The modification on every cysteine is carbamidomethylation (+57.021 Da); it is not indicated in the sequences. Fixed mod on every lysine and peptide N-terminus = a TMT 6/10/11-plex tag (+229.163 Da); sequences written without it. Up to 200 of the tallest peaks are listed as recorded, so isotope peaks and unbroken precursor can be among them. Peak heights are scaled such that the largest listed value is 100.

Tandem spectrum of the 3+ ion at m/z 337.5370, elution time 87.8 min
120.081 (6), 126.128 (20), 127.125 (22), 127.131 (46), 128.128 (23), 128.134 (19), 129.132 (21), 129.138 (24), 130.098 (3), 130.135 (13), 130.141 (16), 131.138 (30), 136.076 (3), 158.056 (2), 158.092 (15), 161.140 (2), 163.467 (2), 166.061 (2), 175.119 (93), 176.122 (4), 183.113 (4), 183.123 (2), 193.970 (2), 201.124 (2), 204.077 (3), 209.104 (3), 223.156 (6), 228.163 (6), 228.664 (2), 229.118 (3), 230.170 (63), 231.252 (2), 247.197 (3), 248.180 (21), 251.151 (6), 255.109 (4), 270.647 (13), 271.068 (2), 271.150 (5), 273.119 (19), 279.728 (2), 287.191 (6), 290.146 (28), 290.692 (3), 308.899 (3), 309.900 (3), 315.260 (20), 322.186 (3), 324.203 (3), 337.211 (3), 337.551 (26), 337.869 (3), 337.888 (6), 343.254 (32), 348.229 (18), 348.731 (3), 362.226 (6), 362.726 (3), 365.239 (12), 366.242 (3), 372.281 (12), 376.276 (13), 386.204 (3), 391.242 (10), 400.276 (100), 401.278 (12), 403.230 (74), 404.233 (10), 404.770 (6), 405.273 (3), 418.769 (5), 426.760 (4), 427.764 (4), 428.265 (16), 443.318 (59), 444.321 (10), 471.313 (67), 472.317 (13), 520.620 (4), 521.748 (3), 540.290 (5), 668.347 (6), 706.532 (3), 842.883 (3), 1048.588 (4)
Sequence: LGAHLDR
ID confidence: 0.99
Mods: only the fixed ones; Mass error: +2.0 ppm; Neutral mass: 1009.589 Da
Peak annotations: 175.119 [y1+], 290.146 [y2+], 403.230 [y3+], 540.290 [y4+], 270.647 [y4++], 668.347 [y6+], 343.254 [b1+], 400.276 [b2+], 471.313 [b3+], 158.092 [y1-NH3+], 273.119 [y2-NH3+], 386.204 [y3-NH3+], 315.260 [a1+], 372.281 [a2+], 443.318 [a3+], 201.124 [internal LD-CO], 209.104 [internal AH], 223.156 [internal HL-CO], 229.118 [internal LD], 251.151 [internal HL], 322.186 [internal AHL], 230.170 [whole tag], 126.128 [reporter ion], 127.125 [reporter ion], 127.131 [reporter ion], 128.128 [reporter ion], 128.134 [reporter ion], 129.132 [reporter ion], 129.138 [reporter ion], 130.135 [reporter ion], 130.141 [reporter ion], 131.138 [reporter ion], 176.122 [y1+ 13C], 271.150 [y4++ 13C], 401.278 [b2+ 13C], 404.233 [y3+ 13C], 444.321 [a3+ 13C], 472.317 [b3+ 13C]

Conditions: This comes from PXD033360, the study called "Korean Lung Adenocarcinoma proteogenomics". Sample source (organism): Homo sapiens. Cleaved with trypsin. Spectra were acquired by HCD fragmentation; the instrument was Q Exactive.